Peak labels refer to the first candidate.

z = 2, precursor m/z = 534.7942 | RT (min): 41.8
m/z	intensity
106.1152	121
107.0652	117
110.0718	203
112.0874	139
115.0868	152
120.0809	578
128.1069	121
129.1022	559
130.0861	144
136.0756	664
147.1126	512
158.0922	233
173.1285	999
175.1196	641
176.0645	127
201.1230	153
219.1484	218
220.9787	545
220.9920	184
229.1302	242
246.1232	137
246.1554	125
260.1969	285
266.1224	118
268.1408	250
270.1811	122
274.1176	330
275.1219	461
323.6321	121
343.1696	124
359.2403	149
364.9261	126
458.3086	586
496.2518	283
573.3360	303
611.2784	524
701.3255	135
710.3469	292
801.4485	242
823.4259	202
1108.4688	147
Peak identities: [(112.09, "immonium R-NH3"), (158.09, "y1-NH3+"), (175.12, "y1+"), (229.13, "y2-NH3+"), (246.16, "y2+"), (268.14, "b2+"), (359.24, "y3+"), (458.31, "y4+"), (496.25, "b4+"), (573.34, "y5+"), (611.28, "b5+"), (710.35, "b6+"), (801.45, "y7+"), (823.43, "b7+")]
Call: [-17.0265]-QRLDDVLAR, very high
Modifications: cyclisation to pyroglutamate on the N-terminus
Theoretical neutral mass: 1067.5724 Da
Mass error: +1.4 ppm
Matched intensity: 36%
Bond coverage: 6 of 8
Observed mass: 1067.574 Da
Residues the ladder does not order: Q1-R2, L3-D4

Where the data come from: The proteins underwent trypsin digestion. Note that the data were acquired on Q Exactive with HCD fragmentation.